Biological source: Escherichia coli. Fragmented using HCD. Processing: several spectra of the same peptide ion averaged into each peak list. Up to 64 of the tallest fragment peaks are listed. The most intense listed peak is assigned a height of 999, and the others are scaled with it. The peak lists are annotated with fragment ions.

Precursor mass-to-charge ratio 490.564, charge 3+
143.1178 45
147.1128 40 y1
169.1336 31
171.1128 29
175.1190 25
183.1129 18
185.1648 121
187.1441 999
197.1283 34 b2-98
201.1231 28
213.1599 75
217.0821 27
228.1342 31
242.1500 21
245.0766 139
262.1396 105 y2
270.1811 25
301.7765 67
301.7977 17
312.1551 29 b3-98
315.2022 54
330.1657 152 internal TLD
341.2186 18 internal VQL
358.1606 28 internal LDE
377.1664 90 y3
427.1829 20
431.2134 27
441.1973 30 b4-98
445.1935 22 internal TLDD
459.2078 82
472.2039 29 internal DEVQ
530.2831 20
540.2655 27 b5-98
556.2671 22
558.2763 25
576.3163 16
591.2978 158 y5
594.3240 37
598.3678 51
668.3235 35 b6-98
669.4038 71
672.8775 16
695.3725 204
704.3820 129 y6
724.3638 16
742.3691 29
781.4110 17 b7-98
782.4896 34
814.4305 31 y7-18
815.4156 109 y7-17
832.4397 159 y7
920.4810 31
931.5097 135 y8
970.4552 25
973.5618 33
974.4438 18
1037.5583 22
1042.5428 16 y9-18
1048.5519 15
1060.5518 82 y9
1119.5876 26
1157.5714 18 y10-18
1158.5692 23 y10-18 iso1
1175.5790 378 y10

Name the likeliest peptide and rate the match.
T(+79.97)LDEVQLTLDDK, probability 0.99

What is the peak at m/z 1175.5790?
You are looking at y10 at m/z 1175.5790, which corresponds to the last 10 residues (DEVQLTLDDK), charge 1+.